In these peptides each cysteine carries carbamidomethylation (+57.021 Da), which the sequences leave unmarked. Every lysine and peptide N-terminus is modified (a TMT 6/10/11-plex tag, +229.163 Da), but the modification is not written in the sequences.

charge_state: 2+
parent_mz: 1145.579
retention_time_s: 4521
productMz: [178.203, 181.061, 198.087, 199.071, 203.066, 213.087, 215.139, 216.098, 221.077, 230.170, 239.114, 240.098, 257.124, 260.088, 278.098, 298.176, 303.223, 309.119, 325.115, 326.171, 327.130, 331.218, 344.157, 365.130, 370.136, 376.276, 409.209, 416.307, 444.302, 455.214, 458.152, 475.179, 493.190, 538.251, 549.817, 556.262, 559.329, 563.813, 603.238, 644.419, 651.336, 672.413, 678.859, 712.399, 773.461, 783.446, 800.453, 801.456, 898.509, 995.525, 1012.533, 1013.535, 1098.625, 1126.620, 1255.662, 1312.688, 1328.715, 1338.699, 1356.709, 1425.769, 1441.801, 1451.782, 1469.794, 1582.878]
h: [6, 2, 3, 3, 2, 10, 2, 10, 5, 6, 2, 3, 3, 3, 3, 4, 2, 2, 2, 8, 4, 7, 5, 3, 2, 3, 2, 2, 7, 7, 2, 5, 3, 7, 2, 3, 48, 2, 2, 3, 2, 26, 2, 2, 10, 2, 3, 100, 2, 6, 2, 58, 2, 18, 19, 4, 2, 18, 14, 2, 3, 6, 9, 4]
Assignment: TIDIEPDIETLLSQQSGN(deam)S (prob. 0.98)
Formula: C94[13C]4H161N22[15N]O39; Theoretical neutral mass: 2289.1427 Da; Explained intensity: 87%; Cleavages seen: 16 of 18; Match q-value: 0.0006; From protein: Glutathione peroxidase 1 (Gpx1, P11352); Location: 183-201; Taxon: Mus musculus; Precursor neutral mass: 2289.143 Da; Order not fixed by the main ion series: S13-Q14, N18-S19
Fragment assignments:
mz,ion
801.456,b5
1013.535,b7
559.329,b3
672.413,b4
1255.662,b9
1126.620,b8
1338.699,b10-H2O
1356.709,b10
216.098,int. SQ
773.461,a5
213.087,int. PD
1469.794,b11
326.171,int. PDI
444.302,b2
331.218,b1
455.214,int. DIEP
1451.782,b11-H2O
230.170,tag ion
995.525,b7-H2O
344.157,int. SQQ
475.179,y5-H2O
221.077,y2
1582.878,b12
198.087,int. SQ-H2O
257.124,int. QQ
493.190,y5
278.098,y3
1441.801,a11
556.262,int. PDIET
260.088,y3-H2O
644.419,a4
365.130,y4
603.238,y6-H2O
203.066,y2-H2O
783.446,b5-H2O
1328.715,a10
1098.625,a8
215.139,int. TL
898.509,b6
416.307,a2
303.223,a1

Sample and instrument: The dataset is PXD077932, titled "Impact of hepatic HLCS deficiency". Taxon: Mus musculus. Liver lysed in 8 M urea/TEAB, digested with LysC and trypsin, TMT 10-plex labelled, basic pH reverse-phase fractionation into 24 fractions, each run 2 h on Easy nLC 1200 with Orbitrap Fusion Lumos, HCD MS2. The proteins were cleaved with trypsin. Peptides were fragmented with HCD and the spectra were recorded on Orbitrap Fusion Lumos.